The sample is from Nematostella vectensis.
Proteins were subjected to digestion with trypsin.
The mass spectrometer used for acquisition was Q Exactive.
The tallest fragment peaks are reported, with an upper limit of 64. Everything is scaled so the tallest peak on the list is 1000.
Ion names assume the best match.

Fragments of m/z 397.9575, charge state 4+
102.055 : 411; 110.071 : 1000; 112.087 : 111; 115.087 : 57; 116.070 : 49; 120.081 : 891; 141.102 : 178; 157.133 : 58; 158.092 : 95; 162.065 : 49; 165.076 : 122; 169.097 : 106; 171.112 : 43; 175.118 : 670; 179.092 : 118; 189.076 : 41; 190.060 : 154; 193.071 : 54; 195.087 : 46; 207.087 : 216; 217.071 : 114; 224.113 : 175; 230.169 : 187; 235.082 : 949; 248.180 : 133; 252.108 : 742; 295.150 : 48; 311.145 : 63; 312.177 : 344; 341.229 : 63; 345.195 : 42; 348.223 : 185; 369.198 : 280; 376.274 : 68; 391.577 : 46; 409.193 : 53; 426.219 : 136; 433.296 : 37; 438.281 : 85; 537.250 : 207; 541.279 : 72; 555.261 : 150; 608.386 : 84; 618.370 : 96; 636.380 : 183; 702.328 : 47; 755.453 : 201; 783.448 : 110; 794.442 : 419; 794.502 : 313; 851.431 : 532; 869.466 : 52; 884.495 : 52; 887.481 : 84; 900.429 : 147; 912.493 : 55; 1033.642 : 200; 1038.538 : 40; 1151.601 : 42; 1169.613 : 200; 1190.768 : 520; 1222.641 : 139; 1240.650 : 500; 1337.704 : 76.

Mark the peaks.
110.07,imm. H
235.08,b2-17
120.08,imm. F
252.11,b2
175.12,y1
1240.65,y11
102.06,imm. E
312.18,y2
369.20,y3
537.25,y5-18
1169.61,y10
636.38,internal PAIRPT
141.10,internal PA-28
224.11,a2
555.26,y5
900.43,y8
1222.64,y11-18
426.22,y4
112.09,imm. R-17
169.10,internal PA
158.09,y1-17
438.28,internal PAIR
887.48,b8
1337.70,y12
341.23,internal AIR
409.19,y4-17
869.47,b8-18
295.15,y2-17
702.33,y6
195.09,internal GH
1151.60,y10-18
345.20,b6^2

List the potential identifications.
NHPAIRPTFEGGHR
Chance of being right: 99%

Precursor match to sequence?
Calculation gives m/z 397.9577, hence an error of -0.6 ppm.